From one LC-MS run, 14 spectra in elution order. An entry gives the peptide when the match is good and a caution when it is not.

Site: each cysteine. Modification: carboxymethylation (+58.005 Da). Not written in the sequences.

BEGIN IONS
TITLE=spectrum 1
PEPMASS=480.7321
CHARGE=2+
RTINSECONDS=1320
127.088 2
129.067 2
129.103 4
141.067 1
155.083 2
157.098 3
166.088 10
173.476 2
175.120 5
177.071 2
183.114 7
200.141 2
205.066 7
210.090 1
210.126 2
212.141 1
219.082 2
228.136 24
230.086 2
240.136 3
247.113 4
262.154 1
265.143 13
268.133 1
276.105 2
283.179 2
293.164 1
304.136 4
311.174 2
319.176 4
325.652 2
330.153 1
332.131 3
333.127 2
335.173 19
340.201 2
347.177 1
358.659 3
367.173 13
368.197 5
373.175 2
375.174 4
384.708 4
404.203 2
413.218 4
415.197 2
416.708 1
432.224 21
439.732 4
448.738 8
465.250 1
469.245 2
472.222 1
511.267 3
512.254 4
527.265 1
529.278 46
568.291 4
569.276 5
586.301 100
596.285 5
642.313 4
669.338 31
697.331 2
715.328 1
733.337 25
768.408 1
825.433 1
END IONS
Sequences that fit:
1. M(ox)GGIPEGQR (30%)
2. anything else (70%)
Identified fragments: 141.067 = b2-CH4SO, 175.120 = y1, 177.071 = a2, 205.066 = b2, 228.136 = internal GGI, 311.174 = b4-CH4SO, 347.177 = a4, 375.174 = b4, 448.738 = precursor-CH4SO(2+), 472.222 = b5, 568.291 = y5-H2O, 569.276 = y5-NH3, 586.301 = y5

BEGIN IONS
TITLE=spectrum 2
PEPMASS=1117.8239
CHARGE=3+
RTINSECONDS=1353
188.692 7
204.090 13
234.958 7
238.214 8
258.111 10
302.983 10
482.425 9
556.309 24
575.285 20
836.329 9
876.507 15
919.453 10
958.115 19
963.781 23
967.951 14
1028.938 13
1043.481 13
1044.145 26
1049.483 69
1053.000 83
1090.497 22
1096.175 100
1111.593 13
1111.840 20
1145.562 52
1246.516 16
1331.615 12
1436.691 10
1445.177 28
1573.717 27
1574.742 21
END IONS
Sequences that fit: unassigned

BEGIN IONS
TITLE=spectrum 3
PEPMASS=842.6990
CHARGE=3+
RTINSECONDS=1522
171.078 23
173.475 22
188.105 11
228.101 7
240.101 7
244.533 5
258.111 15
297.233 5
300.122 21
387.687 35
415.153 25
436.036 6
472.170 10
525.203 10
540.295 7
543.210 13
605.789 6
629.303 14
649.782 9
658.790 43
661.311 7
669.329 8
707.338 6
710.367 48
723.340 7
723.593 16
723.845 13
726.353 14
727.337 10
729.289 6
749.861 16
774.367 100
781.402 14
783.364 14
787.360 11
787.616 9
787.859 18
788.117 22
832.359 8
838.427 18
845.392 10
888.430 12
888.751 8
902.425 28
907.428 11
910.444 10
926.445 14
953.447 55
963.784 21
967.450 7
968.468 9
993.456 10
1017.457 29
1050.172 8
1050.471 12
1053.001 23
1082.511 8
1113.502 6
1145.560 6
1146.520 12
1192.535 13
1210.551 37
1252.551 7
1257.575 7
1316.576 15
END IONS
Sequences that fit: unidentified

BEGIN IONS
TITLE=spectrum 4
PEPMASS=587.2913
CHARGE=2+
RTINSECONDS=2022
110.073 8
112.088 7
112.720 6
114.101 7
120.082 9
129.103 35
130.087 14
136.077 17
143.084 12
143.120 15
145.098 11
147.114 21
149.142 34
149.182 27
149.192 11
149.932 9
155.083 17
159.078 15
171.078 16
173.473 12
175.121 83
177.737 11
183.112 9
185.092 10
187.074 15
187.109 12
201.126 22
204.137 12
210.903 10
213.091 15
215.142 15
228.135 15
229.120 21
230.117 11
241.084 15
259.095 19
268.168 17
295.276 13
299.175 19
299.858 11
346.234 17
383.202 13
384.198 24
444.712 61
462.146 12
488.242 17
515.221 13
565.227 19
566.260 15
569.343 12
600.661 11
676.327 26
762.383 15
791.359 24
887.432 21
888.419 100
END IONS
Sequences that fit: no peptide assigned

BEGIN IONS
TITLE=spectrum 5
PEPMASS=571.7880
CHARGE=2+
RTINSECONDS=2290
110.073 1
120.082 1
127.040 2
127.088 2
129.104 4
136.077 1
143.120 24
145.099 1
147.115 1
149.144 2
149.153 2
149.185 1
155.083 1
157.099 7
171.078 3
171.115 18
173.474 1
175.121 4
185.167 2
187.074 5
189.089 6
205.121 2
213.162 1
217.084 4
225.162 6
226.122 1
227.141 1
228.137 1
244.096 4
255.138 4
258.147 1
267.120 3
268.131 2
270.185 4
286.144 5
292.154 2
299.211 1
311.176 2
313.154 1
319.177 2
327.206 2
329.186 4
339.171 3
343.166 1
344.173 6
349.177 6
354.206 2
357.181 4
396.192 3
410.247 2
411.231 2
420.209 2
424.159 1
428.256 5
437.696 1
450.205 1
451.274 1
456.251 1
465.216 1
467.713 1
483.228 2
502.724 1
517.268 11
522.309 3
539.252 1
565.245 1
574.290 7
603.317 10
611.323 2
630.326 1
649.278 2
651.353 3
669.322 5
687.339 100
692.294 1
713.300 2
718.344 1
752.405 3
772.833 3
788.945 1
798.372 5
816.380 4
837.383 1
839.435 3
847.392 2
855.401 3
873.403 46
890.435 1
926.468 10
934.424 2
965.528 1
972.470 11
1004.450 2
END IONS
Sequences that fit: no reliable match

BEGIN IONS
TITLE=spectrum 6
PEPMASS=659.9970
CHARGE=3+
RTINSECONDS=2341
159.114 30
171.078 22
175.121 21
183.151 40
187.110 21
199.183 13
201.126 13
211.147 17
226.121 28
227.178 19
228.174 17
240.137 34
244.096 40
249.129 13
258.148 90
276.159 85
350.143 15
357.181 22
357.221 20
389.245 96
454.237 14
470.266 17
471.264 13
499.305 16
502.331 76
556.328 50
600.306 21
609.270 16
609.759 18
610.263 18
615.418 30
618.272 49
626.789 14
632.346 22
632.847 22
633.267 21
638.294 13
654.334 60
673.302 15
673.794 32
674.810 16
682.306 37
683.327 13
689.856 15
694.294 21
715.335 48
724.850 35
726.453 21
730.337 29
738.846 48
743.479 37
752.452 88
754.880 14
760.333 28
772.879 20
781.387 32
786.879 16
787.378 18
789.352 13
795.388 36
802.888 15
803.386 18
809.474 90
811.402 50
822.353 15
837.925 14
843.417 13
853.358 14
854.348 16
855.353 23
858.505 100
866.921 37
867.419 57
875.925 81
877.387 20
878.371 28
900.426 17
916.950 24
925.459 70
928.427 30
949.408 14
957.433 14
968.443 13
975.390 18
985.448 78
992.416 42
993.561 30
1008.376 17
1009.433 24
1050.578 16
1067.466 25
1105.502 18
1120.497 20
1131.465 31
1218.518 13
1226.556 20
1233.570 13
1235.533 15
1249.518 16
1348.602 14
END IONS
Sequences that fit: no confident match

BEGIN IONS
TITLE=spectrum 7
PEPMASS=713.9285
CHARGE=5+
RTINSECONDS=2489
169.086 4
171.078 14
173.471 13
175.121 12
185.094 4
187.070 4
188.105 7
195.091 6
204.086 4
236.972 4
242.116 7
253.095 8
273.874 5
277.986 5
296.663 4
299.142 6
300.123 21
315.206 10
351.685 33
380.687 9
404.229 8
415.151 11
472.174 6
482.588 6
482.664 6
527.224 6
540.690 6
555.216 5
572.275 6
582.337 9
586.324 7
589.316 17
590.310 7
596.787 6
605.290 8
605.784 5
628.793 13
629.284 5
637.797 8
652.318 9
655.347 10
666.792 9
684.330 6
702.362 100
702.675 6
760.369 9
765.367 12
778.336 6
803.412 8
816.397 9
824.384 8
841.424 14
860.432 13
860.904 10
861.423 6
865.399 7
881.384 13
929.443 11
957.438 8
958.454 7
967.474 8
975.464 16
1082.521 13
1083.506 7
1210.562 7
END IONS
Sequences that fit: no confident match

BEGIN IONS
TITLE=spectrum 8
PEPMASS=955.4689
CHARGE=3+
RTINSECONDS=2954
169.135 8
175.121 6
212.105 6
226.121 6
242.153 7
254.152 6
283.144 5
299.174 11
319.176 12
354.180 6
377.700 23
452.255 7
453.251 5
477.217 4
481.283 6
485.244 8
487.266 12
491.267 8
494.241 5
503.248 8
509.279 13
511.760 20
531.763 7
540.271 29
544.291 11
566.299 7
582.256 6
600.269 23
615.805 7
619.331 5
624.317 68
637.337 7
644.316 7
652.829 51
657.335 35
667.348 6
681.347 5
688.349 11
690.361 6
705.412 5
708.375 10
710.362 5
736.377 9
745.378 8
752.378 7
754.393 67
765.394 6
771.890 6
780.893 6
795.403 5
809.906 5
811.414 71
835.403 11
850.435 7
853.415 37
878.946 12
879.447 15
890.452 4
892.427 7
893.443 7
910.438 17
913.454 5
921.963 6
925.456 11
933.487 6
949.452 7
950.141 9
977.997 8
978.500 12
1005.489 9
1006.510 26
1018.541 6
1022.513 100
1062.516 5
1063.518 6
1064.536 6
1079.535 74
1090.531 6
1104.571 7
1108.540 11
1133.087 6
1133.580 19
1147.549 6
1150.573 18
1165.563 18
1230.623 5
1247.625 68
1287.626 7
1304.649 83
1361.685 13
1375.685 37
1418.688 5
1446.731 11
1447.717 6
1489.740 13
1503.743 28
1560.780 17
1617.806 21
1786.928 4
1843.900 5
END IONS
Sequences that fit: unknown

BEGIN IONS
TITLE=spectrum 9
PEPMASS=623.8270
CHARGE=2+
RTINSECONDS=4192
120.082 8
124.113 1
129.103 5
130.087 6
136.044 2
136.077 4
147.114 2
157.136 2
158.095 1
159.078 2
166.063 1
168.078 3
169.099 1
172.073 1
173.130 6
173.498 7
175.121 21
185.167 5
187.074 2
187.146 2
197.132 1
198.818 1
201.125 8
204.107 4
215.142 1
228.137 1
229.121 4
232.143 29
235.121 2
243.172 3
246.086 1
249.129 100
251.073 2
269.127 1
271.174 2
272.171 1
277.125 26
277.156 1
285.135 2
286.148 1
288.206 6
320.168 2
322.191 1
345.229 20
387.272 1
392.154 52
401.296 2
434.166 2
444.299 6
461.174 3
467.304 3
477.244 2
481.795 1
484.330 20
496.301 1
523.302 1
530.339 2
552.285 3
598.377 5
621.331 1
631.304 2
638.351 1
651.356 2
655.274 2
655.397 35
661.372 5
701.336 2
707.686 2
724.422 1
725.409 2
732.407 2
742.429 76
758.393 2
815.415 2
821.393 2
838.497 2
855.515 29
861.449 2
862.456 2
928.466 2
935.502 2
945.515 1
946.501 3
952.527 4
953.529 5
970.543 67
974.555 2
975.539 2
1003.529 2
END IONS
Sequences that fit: none found

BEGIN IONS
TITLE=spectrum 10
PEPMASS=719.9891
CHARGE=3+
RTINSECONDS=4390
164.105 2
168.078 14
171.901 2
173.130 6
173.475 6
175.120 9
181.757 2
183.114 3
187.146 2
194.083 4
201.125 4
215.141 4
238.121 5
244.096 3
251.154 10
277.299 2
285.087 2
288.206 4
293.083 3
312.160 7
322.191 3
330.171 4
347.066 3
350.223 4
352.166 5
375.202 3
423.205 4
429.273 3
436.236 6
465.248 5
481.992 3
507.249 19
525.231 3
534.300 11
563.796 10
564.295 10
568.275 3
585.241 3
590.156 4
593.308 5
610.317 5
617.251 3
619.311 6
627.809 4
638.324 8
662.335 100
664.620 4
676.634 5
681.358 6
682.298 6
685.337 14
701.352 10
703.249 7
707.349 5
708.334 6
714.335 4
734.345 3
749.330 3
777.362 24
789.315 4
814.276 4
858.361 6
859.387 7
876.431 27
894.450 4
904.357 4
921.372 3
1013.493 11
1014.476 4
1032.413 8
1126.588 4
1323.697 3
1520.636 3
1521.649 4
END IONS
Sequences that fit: no confident match

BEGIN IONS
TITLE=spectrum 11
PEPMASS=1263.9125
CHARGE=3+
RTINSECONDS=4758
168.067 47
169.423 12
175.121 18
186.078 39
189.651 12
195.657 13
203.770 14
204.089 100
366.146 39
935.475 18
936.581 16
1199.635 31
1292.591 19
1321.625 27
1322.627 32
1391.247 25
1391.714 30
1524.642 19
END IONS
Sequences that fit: no peptide assigned

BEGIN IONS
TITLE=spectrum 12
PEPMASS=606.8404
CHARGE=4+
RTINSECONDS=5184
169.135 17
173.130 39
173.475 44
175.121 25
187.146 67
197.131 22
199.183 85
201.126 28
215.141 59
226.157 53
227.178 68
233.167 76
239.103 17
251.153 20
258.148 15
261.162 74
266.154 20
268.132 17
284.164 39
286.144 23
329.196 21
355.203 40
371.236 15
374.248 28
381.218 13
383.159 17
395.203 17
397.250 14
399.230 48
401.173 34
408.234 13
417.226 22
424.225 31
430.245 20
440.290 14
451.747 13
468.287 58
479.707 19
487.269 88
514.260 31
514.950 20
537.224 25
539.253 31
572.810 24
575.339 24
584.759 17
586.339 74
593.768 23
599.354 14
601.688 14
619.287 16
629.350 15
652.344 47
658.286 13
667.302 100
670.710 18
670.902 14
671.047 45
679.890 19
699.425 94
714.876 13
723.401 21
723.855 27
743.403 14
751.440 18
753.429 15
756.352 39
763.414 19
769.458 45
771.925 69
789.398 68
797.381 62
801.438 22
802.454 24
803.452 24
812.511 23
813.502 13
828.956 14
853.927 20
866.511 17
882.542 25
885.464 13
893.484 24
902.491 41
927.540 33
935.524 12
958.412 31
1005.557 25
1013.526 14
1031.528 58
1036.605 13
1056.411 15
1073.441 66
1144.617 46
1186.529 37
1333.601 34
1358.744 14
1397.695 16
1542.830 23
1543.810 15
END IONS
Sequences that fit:
1. LTSIPKELPSTLLELHLDYNK (99%)
Modifications: none
Molecular formula: C111H182N26O34
Error: +0.5 ppm
Order not shown by the fragments: L1-T2, S3-I4, P5-E7, N20-K21
Identified fragments: 187.146 = a2, 197.131 = b2-H2O, 215.141 = b2, 261.162 = y2, 268.132 = internal PST-H2O, 284.164 = b3-H2O, 286.144 = internal PST, 355.203 = internal PKE, 371.236 = internal KEL, 395.203 = y6(2+), 397.250 = b4-H2O, 399.230 = internal TSIP, 424.225 = y3, 451.747 = y7(2+), 468.287 = internal IPKE, 514.950 = y13(3+), 539.253 = y4, 572.810 = y9(2+), 575.339 = b11-H2O(2+), 629.350 = y10(2+), 652.344 = y5, 670.710 = y17(3+), 714.876 = y12-NH3(2+), 723.401 = y12(2+), 751.440 = b7-H2O, 753.429 = b14-NH3(2+), 763.414 = y13-NH3(2+), 769.458 = b7, 771.925 = y13(2+), 789.398 = y6, 882.542 = b8, 885.464 = y7-NH3, 902.491 = y7, 1005.557 = y17(2+), 1013.526 = y8-H2O, 1031.528 = y8, 1144.617 = y9, 1358.744 = y11, 1542.830 = y13

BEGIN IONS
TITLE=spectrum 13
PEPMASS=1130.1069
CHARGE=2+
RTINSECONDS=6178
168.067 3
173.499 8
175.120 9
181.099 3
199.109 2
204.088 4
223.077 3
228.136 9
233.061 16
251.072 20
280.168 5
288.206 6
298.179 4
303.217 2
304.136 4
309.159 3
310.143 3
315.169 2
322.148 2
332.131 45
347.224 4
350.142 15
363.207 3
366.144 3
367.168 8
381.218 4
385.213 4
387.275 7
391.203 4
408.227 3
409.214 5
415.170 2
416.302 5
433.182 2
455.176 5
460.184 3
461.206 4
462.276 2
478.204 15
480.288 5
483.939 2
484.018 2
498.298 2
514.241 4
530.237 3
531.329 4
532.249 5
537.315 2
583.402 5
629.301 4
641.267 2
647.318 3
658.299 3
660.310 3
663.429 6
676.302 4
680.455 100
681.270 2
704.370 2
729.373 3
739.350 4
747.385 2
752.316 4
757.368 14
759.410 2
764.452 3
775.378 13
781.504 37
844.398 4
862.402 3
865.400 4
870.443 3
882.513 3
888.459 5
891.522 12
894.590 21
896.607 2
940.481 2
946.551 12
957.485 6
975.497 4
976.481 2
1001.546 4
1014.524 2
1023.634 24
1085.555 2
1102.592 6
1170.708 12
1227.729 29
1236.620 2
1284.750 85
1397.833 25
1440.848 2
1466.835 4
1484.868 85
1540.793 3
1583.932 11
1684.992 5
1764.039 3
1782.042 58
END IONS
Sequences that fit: unidentified

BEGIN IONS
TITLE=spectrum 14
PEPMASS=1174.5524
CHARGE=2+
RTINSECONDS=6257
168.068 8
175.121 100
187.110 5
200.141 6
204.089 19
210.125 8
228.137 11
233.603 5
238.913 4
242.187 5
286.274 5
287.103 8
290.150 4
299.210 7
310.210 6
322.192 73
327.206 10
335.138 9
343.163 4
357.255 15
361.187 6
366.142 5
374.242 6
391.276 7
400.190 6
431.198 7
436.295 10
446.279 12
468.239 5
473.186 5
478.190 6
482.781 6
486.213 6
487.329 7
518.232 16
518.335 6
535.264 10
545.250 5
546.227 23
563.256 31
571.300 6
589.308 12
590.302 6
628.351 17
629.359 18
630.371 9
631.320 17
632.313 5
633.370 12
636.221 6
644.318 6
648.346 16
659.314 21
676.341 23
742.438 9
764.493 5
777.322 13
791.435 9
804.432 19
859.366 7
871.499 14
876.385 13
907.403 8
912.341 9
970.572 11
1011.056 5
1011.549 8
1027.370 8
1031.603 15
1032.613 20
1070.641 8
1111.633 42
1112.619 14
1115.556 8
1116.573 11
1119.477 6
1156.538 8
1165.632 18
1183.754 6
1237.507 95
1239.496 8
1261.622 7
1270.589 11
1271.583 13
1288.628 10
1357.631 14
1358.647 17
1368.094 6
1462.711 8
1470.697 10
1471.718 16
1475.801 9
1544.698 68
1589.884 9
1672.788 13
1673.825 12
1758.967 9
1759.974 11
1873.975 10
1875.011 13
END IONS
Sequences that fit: unknown

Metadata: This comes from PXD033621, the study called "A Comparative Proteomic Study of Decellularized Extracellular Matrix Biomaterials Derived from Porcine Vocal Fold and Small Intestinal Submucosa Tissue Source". The sample is from Sus scrofa. Enzyme: trypsin. The instrument in this experiment was Orbitrap Fusion.